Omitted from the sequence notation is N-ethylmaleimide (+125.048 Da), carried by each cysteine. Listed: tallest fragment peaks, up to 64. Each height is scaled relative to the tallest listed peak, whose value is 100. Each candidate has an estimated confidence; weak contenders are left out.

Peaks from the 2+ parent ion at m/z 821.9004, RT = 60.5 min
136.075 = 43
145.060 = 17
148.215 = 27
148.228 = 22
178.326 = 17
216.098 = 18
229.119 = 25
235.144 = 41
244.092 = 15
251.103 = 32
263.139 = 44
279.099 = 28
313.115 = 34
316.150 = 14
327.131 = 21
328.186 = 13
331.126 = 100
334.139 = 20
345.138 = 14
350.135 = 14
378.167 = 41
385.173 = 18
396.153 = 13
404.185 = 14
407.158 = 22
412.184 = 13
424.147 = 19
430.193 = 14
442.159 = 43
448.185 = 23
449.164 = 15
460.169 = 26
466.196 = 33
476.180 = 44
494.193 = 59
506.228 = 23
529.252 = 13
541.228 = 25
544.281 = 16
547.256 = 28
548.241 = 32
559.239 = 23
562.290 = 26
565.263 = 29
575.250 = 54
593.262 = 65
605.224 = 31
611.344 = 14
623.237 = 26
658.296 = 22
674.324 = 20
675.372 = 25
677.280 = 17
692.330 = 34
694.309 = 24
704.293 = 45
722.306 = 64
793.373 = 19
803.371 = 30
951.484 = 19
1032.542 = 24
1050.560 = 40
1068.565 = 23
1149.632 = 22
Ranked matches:
1. SGADYVVEST[Dehydrated]GVFTTK	outside chance
2. SGADYVVESTGVFT[Dehydrated]TK	outside chance
3. SGADYVVESTGVFTT[Dehydrated]K	outside chance
4. SGADYVVES[Dehydrated]TGVFTTK	outside chance
Explained peaks (first sequence): imm Y 136.075, b2 145.060, b3 216.098, int(GAD) 244.092, b4-H2O 313.115, int(VES) 316.150, int(VVE) 328.186, b4 331.126, int(ADY) 350.135, int(DYV) 378.167, int(GADY) 407.158, a5 466.196, b5-H2O 476.180, b5 494.193, a6 565.263, b6-H2O 575.250, b6 593.262, b7-H2O 674.324, b7 692.330, b8-H2O 803.371, y9 951.484, y10-H2O 1032.542, y10 1050.560, y11 1149.632

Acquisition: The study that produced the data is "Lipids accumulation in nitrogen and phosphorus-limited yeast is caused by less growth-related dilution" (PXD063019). Species in the dataset: Yarrowia lipolytica and Rhodotorula toruloides. The sample: strain: IFO0880; material: cells; method: label-free data-dependent acquisition, Orbitrap Fusion Lumos. Proteolysis was carried out with trypsin. Which fragmentation method? HCD.